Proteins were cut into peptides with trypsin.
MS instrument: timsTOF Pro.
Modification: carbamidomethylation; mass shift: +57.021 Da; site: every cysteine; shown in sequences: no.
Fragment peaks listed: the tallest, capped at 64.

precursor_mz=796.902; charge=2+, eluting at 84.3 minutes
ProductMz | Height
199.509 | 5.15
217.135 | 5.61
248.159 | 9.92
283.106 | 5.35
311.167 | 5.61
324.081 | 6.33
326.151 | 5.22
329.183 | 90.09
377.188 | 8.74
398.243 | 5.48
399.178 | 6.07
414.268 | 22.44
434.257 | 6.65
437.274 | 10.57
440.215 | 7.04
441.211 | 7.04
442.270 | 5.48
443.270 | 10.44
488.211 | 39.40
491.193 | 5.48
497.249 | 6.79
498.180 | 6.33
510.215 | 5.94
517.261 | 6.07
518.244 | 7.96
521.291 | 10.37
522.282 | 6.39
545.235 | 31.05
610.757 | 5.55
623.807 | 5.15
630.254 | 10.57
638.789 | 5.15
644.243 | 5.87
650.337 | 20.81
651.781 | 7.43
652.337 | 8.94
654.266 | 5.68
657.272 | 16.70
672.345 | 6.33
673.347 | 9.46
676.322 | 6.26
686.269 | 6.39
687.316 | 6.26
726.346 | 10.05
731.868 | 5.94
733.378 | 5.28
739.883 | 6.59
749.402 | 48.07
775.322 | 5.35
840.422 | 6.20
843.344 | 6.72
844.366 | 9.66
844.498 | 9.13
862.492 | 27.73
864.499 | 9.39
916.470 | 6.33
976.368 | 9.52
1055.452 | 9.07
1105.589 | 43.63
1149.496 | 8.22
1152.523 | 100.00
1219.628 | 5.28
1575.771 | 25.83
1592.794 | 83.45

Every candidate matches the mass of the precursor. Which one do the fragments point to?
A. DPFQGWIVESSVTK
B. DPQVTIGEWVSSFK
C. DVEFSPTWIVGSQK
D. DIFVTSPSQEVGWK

It is A, DPFQGWIVESSVTK.

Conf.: almost certain
What each peak is: y2+ at 248.159; y4+ at 434.257; y5+ at 521.291; y6+ at 650.337; y7+ at 749.402; y8+ at 862.492; y10+ at 1105.589; b4+ at 488.211; b5+ at 545.235; p+ at 1592.794